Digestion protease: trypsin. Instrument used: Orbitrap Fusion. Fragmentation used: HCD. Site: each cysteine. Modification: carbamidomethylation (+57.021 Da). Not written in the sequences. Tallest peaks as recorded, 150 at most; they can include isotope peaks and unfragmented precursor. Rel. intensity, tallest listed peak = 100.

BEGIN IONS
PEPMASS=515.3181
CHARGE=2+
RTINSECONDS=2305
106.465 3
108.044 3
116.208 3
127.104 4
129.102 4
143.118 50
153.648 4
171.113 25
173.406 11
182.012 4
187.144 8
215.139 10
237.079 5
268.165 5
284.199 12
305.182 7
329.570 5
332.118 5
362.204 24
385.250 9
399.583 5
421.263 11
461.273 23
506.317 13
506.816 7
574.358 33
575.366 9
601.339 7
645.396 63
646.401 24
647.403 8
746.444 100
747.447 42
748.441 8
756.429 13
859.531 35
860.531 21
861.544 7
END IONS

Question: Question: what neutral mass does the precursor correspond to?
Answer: That works out to 1028.622 Da: (m/z − 1.00728) × 2.

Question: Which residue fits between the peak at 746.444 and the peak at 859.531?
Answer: The peaks are 113.087 apart, matching leucine or isoleucine (L/I) with residue mass 113.084.

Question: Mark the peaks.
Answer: y3 +SAK (305.182), y4 +G (362.204), y5 +V (461.273), y6 +L (574.358), y7 +A (645.396), y8 +T (746.444), y9 +L (859.531), b2 +GL (171.113), b3 +L (284.199), b4 +T (385.250), y1-18 (129.102), y9-18^2+ (421.263), a2 (143.118), precursor-18^2+ (506.317), internal-LT-28 (187.144), internal-LT (215.139), precursor-18^2+ 13C (506.816), y6 13C (575.366), y7 13C (646.401), y7 13C2 (647.403), y8 13C (747.447), y9 13C (860.531)

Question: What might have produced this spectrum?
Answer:
1) GLLTALVGSAK	99%

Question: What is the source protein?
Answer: Transposase DDE domain-containing protein (FEAC_29680, A0A0D8FSU1), residues 304 to 314; it is shared, with other genes numbering 1.

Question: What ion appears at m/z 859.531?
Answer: The ion y9 gives the peak at m/z 859.531; it corresponds to the last 9 residues (LTALVGSAK), charge 1+.

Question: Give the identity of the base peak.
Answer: m/z: 746.444 | Ion: y8 | Description: the last 8 residues (TALVGSAK), charge 1+

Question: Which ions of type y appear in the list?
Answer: y3, y4, y5, y6, y7, y8 and y9.